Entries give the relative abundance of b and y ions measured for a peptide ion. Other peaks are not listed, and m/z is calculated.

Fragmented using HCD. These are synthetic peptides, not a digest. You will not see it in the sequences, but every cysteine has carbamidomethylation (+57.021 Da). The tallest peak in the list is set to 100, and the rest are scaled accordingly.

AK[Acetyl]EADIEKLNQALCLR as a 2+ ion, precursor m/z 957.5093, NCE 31
175.119 22 y1
242.150 80 b2
288.203 4 y2
371.193 58 b3
442.230 16 b4
448.234 24 y3
557.257 40 b5
558.321 9 y9^2
561.318 19 y4
622.843 4 y10^2
632.355 23 y5
670.341 17 b6
679.385 4 y11^2
736.898 11 y12^2
760.413 20 y6
772.417 22 y13^2
799.383 12 b7
836.938 31 y14^2
874.456 83 y7
921.991 17 y15^2
927.478 4 b8
987.540 85 y8
1040.562 17 b9
1115.635 71 y9
1154.605 3 b10
1244.678 100 y10
1353.701 3 b12
1357.762 47 y11
1472.789 40 y12
1543.826 38 y13
1672.869 30 y14

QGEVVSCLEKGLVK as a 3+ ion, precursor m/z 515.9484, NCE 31
147.113 34 y1
186.087 3 b2
246.181 6 y2
315.130 4 b3
359.265 1 y3
393.758 2 y7^2
416.287 8 y4
473.773 14 y8^2
517.289 100 y9^2
544.382 7 y5
566.823 75 y10^2
616.358 27 y11^2
673.424 12 y6
680.879 7 y12^2
709.390 12 y13^2
786.508 12 y7
946.539 7 y8
1033.571 10 y9
1132.639 2 y10

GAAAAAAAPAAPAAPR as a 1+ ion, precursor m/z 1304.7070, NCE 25
272.172 47 y2
413.214 37 b6
511.299 42 y5
555.289 67 b8
582.336 45 y6
750.426 60 y8
794.416 100 b11
1033.542 33 b14
1176.648 50 y14

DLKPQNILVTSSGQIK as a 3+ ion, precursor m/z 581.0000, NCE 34
147.113 7 y1
229.118 12 b2
260.197 11 y2
348.687 21 b6^2
357.213 1 b3
388.255 3 y3
405.229 9 b7^2
445.277 17 y4
461.771 2 b8^2
532.309 31 y5
582.325 20 b5
619.341 52 y6
696.367 91 b6
720.389 100 y7
756.941 2 y14^2
809.452 55 b7
819.457 77 y8
922.536 20 b8
932.541 28 y9
1021.604 3 b9

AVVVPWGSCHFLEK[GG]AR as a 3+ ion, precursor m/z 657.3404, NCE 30
171.113 19 b2
175.119 2 y1
246.156 1 y2
270.181 30 b3
369.250 4 b4
488.294 2 y3
507.778 1 y7^2
617.337 3 y4
659.820 11 y10^2
730.421 5 y5
752.859 12 y11^2
801.386 100 y12^2
850.920 14 y13^2
877.489 5 y6
900.454 6 y14^2
1014.548 3 y7
1174.579 1 y8
1318.632 4 y10
1504.711 1 y11

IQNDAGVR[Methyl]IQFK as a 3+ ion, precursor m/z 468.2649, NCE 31
147.113 15 y1
242.150 16 b2
294.181 19 y2
402.758 3 y6^2
422.240 3 y3
431.269 14 y7^2
466.787 48 y8^2
524.301 21 y9^2
535.324 5 y4
581.322 100 y10^2
628.841 5 b11^2
645.352 40 y11^2
705.441 9 y5
804.509 5 y6
861.531 25 y7
868.464 13 b8
932.568 19 y8
1047.595 13 y9
1161.637 4 y10

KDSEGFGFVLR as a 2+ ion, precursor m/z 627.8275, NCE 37
175.119 48 y1
244.129 5 b2
288.203 11 y2
331.161 20 b3
387.271 9 y3
460.204 5 b4
534.340 9 y4
591.361 45 y5
738.430 23 y6
795.451 100 y7
924.494 82 y8
1011.526 5 y9
1126.553 2 y10